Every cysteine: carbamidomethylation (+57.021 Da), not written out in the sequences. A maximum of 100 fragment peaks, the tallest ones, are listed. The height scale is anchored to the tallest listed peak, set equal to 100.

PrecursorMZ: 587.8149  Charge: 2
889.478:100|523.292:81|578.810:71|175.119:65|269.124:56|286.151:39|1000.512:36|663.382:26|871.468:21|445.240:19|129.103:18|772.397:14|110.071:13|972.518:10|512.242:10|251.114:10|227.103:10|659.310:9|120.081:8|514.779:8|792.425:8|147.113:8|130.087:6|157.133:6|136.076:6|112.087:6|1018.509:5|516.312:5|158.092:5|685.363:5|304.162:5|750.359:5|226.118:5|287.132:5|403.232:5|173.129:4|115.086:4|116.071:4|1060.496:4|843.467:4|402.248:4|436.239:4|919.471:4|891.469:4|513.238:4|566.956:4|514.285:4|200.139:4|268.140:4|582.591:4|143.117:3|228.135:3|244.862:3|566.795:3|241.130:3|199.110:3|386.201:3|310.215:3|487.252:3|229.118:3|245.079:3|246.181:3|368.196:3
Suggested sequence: ERPEFLVER
Conf.: 99%
Molecular formula: C52H83N15O16
Theoretical neutral mass: 1173.6142 Da
Error: +0.9 ppm
Bonds covered: 8 of 8
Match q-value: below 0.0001
Peaks accounted for:
175.119  y1
304.162  y2
403.232  y3
516.312  y4
663.382  y5
792.425  y6
889.478  y7
445.240  y7++
523.292  y8++
286.151  b2
512.242  b4
659.310  b5
772.397  b6
871.468  b7
436.239  b7++
1000.512  b8
158.092  y1-NH3
287.132  y2-NH3
386.201  y3-NH3
514.285  y8-H2O++
514.779  y8-NH3++
268.140  b2-H2O
269.124  b2-NH3
843.467  a7
972.518  a8
578.810  parent-H2O++
227.103  internal PE
229.118  internal VE
487.252  internal PEFL
112.087  immonium R-NH3
120.081  immonium F

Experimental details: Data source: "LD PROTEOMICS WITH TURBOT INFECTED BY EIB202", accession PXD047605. Biological source: Scophthalmus maximus. Conditions of this sample: material: liver lipid droplets; time: 48 hours post-injection; treatment: PBS injection (control). The digest was prepared with trypsin. How were the spectra acquired? On Q Exactive HF, using HCD.